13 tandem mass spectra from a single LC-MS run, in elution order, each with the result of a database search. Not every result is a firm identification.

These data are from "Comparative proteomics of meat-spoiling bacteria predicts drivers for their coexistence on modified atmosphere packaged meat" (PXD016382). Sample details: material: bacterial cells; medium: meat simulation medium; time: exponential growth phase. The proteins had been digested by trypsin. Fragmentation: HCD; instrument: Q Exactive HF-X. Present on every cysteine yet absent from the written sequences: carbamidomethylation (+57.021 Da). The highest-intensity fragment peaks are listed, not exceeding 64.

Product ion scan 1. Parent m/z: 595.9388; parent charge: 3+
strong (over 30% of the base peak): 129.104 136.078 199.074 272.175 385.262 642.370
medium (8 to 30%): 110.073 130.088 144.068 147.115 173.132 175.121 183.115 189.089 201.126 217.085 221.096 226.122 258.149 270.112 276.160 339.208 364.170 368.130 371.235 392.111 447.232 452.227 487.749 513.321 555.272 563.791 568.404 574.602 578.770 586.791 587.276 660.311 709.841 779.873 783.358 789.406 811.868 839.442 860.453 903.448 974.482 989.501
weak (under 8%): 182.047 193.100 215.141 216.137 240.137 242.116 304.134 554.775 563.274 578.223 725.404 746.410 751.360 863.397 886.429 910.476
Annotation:
| m/z | ion |
|---|---|
| 110.073 | immonium H |
| 129.104 | y1-H2O |
| 130.088 | y1-NH3 |
| 136.078 | immonium Y |
| 147.115 | y1 |
| 193.100 | a2 |
| 221.096 | b2 |
| 258.149 | y2-H2O |
| 276.160 | y2 |
| 304.134 | b3-CH4SO |
| 368.130 | b3 |
| 574.602 | precursor-CH4SO 3+ |
| 578.770 | y9 2+ |
| 660.311 | y10 2+ |
| 709.841 | y11 2+ |
| 751.360 | y12-CH4SO 2+ |
| 779.873 | y13-CH4SO 2+ |
| 783.358 | y12 2+ |
| 811.868 | y13 2+ |
Best candidate: YGM[+15.9949]VYIDRDEHDEK (fairly high)
Modifications: oxidation on M3
Probable co-eluting peptide: DTANM[+15.9949]EQLPR/2 at m/z 595.79, with y1 175.121, b2 217.085, y2 272.175, y3 385.262, y4 513.321, y5 642.370, y6 789.406, y7 903.448, y8 974.482

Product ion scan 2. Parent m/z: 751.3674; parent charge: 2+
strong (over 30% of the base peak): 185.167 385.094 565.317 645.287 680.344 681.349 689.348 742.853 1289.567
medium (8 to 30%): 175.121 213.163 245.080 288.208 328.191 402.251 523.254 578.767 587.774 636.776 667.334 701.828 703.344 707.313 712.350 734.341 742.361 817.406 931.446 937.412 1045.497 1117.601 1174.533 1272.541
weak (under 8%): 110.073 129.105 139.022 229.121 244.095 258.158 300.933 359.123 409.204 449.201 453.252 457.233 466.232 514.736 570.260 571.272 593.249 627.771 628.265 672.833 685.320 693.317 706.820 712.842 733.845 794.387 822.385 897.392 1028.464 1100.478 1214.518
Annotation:
| m/z | ion |
|---|---|
| 110.073 | immonium H |
| 175.121 | y1 |
| 185.167 | a2 |
| 213.163 | b2 |
| 229.121 | int(ID) |
| 244.095 | int(EN) |
| 245.080 | int(DE) |
| 288.208 | y2 |
| 328.191 | b3 |
| 359.123 | int(DEN) |
| 402.251 | y3 |
| 409.204 | y6 2+ |
| 457.233 | b4 |
| 466.232 | y7 2+ |
| 514.736 | y8-NH3 2+ |
| 523.254 | y8 2+ |
| 565.317 | y4 |
| 571.272 | b5 |
| 578.767 | y9-H2O 2+ |
| 587.774 | y9 2+ |
| 636.776 | y10-NH3 2+ |
| 645.287 | y10 2+ |
| 680.344 | y5 |
| 685.320 | b6 |
| 693.317 | y11-NH3 2+ |
| 701.828 | y11 2+ |
| 742.361 | precursor-H2O 2+ |
| 742.853 | precursor-NH3 2+ |
| 794.387 | a7 |
| 817.406 | y6 |
| 822.385 | b7 |
| 931.446 | y7 |
| 937.412 | b8 |
| 1028.464 | y8-NH3 |
| 1045.497 | y8 |
| 1100.478 | b9 |
| 1174.533 | y9 |
| 1214.518 | b10 |
| 1272.541 | y10-NH3 |
| 1289.567 | y10 |
Best candidate: VIDENNHDYNLR (high)
Modifications: none

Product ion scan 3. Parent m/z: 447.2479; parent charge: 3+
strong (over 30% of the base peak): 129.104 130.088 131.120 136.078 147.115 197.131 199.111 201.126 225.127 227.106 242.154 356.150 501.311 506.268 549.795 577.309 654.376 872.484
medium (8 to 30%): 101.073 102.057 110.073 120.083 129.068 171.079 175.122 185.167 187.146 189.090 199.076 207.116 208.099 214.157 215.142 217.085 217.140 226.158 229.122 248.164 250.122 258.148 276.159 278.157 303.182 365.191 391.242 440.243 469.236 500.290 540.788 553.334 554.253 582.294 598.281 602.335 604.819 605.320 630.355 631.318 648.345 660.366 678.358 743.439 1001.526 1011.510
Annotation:
| m/z | ion |
|---|---|
| 101.073 | immonium Q |
| 102.057 | immonium E |
| 129.104 | y1-H2O |
| 130.088 | y1-NH3 |
| 147.115 | y1 |
| 214.157 | a2 |
| 225.127 | b2-NH3 |
| 242.154 | b2 |
| 258.148 | y2-H2O |
| 276.159 | y2 |
| 356.150 | int(PEE) |
| 469.236 | int(PEEL) |
| 501.311 | y4 |
| 540.788 | y9-H2O 2+ |
| 549.795 | y9 2+ |
| 598.281 | int(PEELE) |
| 604.819 | y10-H2O 2+ |
| 630.355 | y5 |
| 743.439 | y6 |
| 872.484 | y7 |
| 1001.526 | y8 |
Best candidate: IQPEELEPKEK (high)
Modifications: none
Probable co-eluting peptide: ESTADLMK/2 at m/z 447.72, with b2 217.085, y2 278.157, y3 391.242, y4 506.268, y5 577.309, y6 678.358

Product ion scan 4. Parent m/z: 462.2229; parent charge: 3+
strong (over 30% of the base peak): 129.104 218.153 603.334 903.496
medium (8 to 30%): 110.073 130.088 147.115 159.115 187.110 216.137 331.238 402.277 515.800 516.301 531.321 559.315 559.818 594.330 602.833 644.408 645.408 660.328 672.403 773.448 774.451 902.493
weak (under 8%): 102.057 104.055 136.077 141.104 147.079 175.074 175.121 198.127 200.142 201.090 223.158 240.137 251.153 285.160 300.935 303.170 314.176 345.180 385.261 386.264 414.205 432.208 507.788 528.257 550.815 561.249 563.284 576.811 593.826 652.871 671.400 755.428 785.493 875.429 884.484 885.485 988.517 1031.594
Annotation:
| m/z | ion |
|---|---|
| 102.057 | immonium E |
| 104.055 | immonium M |
| 130.088 | y1-NH3 |
| 136.077 | b2 2+ |
| 147.115 | y1 |
| 528.257 | b4 |
| 563.284 | y5 |
Best candidate: RNEQYMMGLDK (low)

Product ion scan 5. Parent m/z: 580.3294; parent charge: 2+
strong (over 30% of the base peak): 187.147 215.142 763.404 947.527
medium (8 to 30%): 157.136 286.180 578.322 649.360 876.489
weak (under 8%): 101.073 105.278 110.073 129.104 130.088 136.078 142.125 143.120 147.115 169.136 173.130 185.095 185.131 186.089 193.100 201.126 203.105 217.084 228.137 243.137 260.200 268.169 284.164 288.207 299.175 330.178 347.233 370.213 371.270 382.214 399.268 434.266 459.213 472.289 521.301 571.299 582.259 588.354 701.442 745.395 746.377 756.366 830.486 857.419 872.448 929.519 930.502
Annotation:
| m/z | ion |
|---|---|
| 217.084 | b2 |
| 288.207 | y2 |
| 370.213 | b7-H2O 2+ |
| 459.213 | b4 |
| 472.289 | y8 2+ |
| 588.354 | y5 |
| 701.442 | y6 |
| 830.486 | y7 |
| 872.448 | b8 |
Best candidate: TDLEIGKDIR (fairly high)
Modifications: none

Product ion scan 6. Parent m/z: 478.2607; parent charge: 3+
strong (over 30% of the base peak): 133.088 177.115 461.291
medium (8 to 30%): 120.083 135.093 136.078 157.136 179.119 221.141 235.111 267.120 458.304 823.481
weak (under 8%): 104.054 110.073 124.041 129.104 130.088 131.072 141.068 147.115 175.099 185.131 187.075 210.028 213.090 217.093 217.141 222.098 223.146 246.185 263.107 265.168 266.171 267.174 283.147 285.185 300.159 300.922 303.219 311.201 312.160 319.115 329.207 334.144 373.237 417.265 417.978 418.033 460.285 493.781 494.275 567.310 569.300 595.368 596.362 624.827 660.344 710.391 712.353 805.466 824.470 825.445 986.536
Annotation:
| m/z | ion |
|---|---|
| 110.073 | immonium H |
| 120.083 | immonium F |
| 129.104 | y1-H2O |
| 130.088 | y1-NH3 |
| 136.078 | immonium Y |
| 147.115 | y1 |
| 157.136 | a2 |
| 185.131 | b2 |
| 221.141 | y4-NH3 2+ |
| 300.159 | b3 |
| 334.144 | int(ADF) |
| 458.304 | y4 |
| 493.781 | y8 2+ |
| 567.310 | y9 2+ |
| 595.368 | y5 |
| 624.827 | y10 2+ |
| 660.344 | y11 2+ |
| 710.391 | y6 |
| 805.466 | y7-H2O |
| 823.481 | y7 |
| 986.536 | y8 |
Best candidate: IADFYLDHPTIK (high)
Modifications: none

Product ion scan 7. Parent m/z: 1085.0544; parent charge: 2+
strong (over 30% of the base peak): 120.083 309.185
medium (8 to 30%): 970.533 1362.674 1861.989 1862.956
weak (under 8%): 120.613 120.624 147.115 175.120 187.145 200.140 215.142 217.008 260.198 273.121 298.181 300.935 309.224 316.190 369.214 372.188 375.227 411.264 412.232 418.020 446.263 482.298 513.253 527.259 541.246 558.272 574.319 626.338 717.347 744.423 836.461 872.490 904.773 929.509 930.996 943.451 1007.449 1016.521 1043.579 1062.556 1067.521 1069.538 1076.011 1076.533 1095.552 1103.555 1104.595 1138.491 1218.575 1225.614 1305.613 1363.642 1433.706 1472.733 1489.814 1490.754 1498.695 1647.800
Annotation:
| m/z | ion |
|---|---|
| 147.115 | y1 |
| 200.140 | a2 |
| 412.232 | y3 |
| 527.259 | y4 |
| 541.246 | b5-NH3 |
| 558.272 | b5 |
| 626.338 | y5 |
| 836.461 | y7 |
| 1062.556 | y9 |
| 1076.011 | precursor-H2O 2+ |
| 1076.533 | precursor-NH3 2+ |
| 1225.614 | y10 |
| 1498.695 | y13 |
Best candidate: QVGCIIGTDYPEPIVDHQK (fairly high)
Modifications: only the fixed ones

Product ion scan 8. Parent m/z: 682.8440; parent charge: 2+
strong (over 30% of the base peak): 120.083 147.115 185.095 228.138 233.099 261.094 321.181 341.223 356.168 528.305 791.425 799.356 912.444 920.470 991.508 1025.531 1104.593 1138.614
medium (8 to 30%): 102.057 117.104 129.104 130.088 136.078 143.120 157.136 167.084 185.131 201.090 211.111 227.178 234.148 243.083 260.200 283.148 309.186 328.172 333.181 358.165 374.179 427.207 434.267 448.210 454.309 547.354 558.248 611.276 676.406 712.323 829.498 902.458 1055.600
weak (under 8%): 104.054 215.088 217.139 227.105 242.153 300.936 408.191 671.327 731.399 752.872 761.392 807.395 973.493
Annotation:
| m/z | ion |
|---|---|
| 102.057 | a1 |
| 104.054 | immonium M |
| 129.104 | y1-H2O |
| 130.088 | y1-NH3 |
| 147.115 | y1 |
| 157.136 | int(LA-CO) |
| 185.131 | int(LA) |
| 201.090 | int(AE) |
| 227.178 | int(LL) |
| 233.099 | a2 |
| 234.148 | y2 |
| 243.083 | b2-H2O |
| 261.094 | b2 |
| 321.181 | y3 |
| 356.168 | b3-H2O |
| 358.165 | int(DEL) |
| 374.179 | b3 |
| 427.207 | b4-H2O |
| 434.267 | y4 |
| 547.354 | y5 |
| 791.425 | y7 |
| 902.458 | y8-H2O |
| 920.470 | y8 |
| 973.493 | y9-H2O |
| 991.508 | y9 |
| 1104.593 | y10 |
Best candidate: EMLAEDELLSSK (high)
Modifications: none

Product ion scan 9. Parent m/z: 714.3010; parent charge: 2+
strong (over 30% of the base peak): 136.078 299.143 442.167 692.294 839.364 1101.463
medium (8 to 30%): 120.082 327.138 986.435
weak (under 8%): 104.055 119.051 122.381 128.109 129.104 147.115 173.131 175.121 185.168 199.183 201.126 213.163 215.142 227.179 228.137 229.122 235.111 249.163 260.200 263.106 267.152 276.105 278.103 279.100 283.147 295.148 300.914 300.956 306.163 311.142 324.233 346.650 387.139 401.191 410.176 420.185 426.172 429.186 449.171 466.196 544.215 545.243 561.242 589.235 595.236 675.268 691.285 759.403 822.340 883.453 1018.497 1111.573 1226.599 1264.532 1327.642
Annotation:
| m/z | ion |
|---|---|
| 104.055 | immonium M |
| 120.082 | immonium F |
| 136.078 | immonium Y |
| 175.121 | y1 |
| 235.111 | int(DF-CO) |
| 263.106 | int(DF) |
| 267.152 | int(FF-CO) |
| 279.100 | int(YD) |
| 295.148 | int(FF) |
| 299.143 | a2 |
| 306.163 | y2 |
| 327.138 | b2 |
| 346.650 | y5 2+ |
| 387.139 | int(PEC) |
| 410.176 | int(DFF) |
| 420.185 | y6 2+ |
| 426.172 | int(YDF) |
| 442.167 | b3 |
| 449.171 | y3-NH3 |
| 466.196 | y3 |
| 561.242 | a4 |
| 589.235 | b4 |
| 595.236 | y4 |
| 675.268 | y5-NH3 |
| 692.294 | y5 |
| 822.340 | y6-NH3 |
| 839.364 | y6 |
| 986.435 | y7 |
| 1101.463 | y8 |
| 1264.532 | y9 |
Best candidate: YYDFFPECMR (high)
Modifications: only the fixed ones

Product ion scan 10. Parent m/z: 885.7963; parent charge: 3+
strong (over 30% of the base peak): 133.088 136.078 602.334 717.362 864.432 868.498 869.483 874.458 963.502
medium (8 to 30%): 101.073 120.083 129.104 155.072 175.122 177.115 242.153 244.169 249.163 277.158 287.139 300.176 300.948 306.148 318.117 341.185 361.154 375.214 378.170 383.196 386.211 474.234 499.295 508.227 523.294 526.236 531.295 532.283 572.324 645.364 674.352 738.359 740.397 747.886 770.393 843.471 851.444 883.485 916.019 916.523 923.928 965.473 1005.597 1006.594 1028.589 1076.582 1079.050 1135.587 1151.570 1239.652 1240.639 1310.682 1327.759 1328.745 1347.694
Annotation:
| m/z | ion |
|---|---|
| 101.073 | immonium Q |
| 120.083 | immonium F |
| 136.078 | immonium Y |
| 175.122 | y1 |
| 287.139 | y2-NH3 |
| 341.185 | int(PDK) |
| 386.211 | b4 |
| 499.295 | b5 |
| 531.295 | y5 |
| 602.334 | y6 |
| 717.362 | y7 |
| 738.359 | int(PDKYAY) |
| 864.432 | y8 |
| 963.502 | y9 |
| 1076.582 | y10 |
| 1079.050 | y19 2+ |
| 1135.587 | y20 2+ |
| 1239.652 | y11 |
| 1310.682 | y12 |
Best candidate: VSQAINQTPDKYAYLVFDAGVAER (fairly high)
Modifications: none

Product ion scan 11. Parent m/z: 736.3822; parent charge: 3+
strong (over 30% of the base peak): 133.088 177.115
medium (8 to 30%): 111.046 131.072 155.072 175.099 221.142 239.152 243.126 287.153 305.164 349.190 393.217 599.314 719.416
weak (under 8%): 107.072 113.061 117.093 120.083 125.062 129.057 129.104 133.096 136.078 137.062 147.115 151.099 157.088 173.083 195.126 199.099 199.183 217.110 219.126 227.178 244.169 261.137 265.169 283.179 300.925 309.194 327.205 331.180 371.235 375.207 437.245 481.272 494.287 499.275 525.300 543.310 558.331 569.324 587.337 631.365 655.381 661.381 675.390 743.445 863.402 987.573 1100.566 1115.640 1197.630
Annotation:
| m/z | ion |
|---|---|
| 120.083 | immonium F |
| 129.104 | y1-H2O |
| 136.078 | immonium Y |
| 147.115 | y1 |
| 244.169 | y2 |
| 437.245 | y8-NH3 2+ |
| 494.287 | y9 2+ |
Best candidate: YHYLETLGENPFSVEALPK (low)

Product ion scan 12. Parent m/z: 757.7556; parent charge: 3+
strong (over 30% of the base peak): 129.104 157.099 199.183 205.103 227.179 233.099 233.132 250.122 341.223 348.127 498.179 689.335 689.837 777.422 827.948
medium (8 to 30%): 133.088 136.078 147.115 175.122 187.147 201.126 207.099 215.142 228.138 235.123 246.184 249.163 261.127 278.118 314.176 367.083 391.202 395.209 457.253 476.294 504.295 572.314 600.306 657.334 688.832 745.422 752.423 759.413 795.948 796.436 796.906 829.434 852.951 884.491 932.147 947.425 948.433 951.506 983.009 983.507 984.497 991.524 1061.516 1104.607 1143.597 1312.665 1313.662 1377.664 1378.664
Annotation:
| m/z | ion |
|---|---|
| 129.104 | y1-H2O |
| 136.078 | immonium Y |
| 147.115 | y1 |
| 199.183 | a2 |
| 227.179 | b2 |
| 246.184 | y2 |
| 314.176 | int(DVV) |
| 341.223 | b3 |
| 391.202 | int(LNY) |
| 572.314 | y10 2+ |
| 745.422 | y14-CH4SO 2+ |
| 759.413 | y7-NH3 |
| 777.422 | y14 2+ |
| 795.948 | y15-CH4SO 2+ |
| 827.948 | y15 2+ |
| 884.491 | y16 2+ |
Best candidate: LLNYITPDVVHVMM[+15.9949]NGIVVK (low); else LLNYITPDVVHVM[+15.9949]MNGIVVK (very low)

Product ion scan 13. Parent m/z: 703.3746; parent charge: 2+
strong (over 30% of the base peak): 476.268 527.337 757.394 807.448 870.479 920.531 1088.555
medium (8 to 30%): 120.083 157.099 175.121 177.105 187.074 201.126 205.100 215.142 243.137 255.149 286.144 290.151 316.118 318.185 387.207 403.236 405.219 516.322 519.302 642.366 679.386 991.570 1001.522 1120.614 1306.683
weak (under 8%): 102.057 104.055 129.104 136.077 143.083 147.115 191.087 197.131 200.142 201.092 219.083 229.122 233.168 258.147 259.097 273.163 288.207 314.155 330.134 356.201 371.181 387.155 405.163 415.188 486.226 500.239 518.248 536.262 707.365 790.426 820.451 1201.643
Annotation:
| m/z | ion |
|---|---|
| 102.057 | immonium E |
| 129.104 | a2 |
| 136.077 | immonium Y |
| 157.099 | b2 |
| 175.121 | y1 |
| 258.147 | a3 |
| 286.144 | b3 |
| 290.151 | y2 |
| 316.118 | int(GEE) |
| 330.134 | int(EEA) |
| 387.155 | int(GEEA) |
| 403.236 | y3 |
| 415.188 | b4 |
| 486.226 | b5 |
| 516.322 | y4 |
| 679.386 | y5 |
| 790.426 | y6-NH3 |
| 807.448 | y6 |
| 920.531 | y7 |
| 991.570 | y8 |
| 1120.614 | y9 |
| 1306.683 | y11 |
Best candidate: VGEEALQYLLDR (fairly high)
Modifications: none
Probable co-eluting peptide: GFISMLDDPAAIR/2 at m/z 703.36, with b2 205.100, y2 288.207, b3 318.185, b4 405.219, y5 527.337, b5 536.262, y6 642.366, y7 757.394, y8 870.479, y9 1001.522, y10 1088.555, y11 1201.643